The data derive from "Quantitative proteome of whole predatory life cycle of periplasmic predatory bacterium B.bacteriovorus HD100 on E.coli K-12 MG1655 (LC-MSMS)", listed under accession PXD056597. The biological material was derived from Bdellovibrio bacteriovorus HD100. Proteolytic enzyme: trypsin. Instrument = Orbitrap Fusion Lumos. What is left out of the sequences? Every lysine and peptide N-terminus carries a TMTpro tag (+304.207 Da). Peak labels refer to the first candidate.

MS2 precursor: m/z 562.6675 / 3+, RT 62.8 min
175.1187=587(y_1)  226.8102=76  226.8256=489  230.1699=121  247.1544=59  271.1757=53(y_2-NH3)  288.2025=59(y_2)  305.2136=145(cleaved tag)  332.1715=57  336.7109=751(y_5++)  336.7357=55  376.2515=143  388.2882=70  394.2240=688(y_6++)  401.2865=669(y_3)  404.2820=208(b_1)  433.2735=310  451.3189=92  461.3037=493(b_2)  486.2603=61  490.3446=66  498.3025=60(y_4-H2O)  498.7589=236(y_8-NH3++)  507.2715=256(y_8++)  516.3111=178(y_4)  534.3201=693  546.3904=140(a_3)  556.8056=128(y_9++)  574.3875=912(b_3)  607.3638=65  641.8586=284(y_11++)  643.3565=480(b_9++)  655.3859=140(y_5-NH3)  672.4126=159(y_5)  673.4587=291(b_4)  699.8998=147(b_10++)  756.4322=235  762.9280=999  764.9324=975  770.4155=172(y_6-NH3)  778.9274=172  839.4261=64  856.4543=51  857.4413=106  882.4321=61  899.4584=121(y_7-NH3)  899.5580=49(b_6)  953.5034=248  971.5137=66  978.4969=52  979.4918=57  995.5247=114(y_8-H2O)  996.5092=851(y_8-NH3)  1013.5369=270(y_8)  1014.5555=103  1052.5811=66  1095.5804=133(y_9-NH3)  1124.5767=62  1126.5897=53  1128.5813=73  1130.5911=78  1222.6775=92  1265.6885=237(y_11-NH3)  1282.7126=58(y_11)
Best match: VGLVPEDRDIIR
How sure: 99%
Elemental formula: C68[13C]7H129N19[15N]2O22
Calculated mass: 1684.9797 Da
Precursor mass error: +0.6 ppm
Bonds covered: 10 of 11
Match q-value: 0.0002
Protein's organism: Bdellovibrio bacteriovorus